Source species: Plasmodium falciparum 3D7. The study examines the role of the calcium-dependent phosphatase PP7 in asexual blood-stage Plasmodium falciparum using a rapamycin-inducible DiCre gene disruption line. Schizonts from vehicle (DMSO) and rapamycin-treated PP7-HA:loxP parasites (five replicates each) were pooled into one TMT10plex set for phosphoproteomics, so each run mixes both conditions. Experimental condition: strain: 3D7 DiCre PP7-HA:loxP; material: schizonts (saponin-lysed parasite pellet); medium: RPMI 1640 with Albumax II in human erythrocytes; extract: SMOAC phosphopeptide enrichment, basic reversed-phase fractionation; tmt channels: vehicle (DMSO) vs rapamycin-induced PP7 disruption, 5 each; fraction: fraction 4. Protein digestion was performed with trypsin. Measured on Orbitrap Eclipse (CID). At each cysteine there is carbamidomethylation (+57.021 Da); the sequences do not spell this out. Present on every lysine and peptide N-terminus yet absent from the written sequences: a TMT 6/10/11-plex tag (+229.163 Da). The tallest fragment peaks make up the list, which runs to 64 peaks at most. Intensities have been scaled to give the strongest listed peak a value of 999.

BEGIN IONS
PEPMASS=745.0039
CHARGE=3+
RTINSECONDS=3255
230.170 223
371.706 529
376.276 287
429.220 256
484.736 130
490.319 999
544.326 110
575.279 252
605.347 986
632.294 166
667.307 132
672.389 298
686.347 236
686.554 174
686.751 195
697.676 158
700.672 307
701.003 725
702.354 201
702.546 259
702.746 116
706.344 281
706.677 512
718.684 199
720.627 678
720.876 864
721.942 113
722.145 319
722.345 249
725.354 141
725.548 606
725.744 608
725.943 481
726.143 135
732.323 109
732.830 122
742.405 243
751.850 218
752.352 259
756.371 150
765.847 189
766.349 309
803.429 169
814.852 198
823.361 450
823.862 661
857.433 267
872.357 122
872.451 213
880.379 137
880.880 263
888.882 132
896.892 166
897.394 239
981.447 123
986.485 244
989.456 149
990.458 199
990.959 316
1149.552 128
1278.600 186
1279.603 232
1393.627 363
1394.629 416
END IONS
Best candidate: INSQMS(+79.97)NYEDHDNK (confidence 99%)
Explained intensity: 49%
Backbone bonds with an ion: 11 of 13
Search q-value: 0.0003
Taxon: Plasmodium falciparum
Order not shown by the fragments: I1-S3
Fragment assignments: 230.170 = tag ion, 371.706 = y4²⁺, 376.276 = y1, 429.220 = y5²⁺, 484.736 = y6-H2O²⁺, 490.319 = y2, 544.326 = b3, 575.279 = y7²⁺, 605.347 = y3, 632.294 = y8²⁺, 672.389 = b4, 732.323 = y10-H3PO4²⁺, 732.830 = y10-H3PO4²⁺+i, 742.405 = y4, 765.847 = b11-H3PO4²⁺, 766.349 = b11-H3PO4²⁺+i, 803.429 = b5, 823.361 = b12-H3PO4²⁺, 823.862 = b12-H3PO4²⁺+i, 857.433 = y5, 872.357 = b12²⁺, 872.451 = b6-H3PO4, 880.379 = b13-H3PO4²⁺, 880.880 = b13-H3PO4²⁺+i, 896.892 = y13-H3PO4²⁺, 897.394 = y13-H3PO4²⁺+i, 986.485 = y6, 1278.600 = b9-H3PO4, 1279.603 = b9-H3PO4+i, 1393.627 = b10-H3PO4, 1394.629 = b10-H3PO4+i